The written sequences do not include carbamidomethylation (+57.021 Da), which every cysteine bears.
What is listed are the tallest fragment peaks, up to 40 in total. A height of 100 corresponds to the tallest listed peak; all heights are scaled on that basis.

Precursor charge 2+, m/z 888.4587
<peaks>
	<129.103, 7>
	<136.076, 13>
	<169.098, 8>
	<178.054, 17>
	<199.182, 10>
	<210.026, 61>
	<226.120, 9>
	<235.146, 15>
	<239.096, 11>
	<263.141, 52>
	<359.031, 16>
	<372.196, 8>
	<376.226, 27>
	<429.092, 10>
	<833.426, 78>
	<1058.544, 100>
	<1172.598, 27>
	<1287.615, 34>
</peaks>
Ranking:
* VYLIDNPQPNAFATGR (prob. 90%)
Mods: none | Matched intensity: 71% | Backbone bonds with an ion: 6 of 15 | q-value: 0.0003 | Observed mass: 1774.903 Da
Interpreted peaks: 136.076 immonium Y, 226.120 internal PQ, 235.146 a2, 263.141 b2, 376.226 b3, 833.426 y8, 1058.544 y10, 1172.598 y11, 1287.615 y12

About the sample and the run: Proteins were cut into peptides with trypsin. For these measurements the instrument was Q Exactive.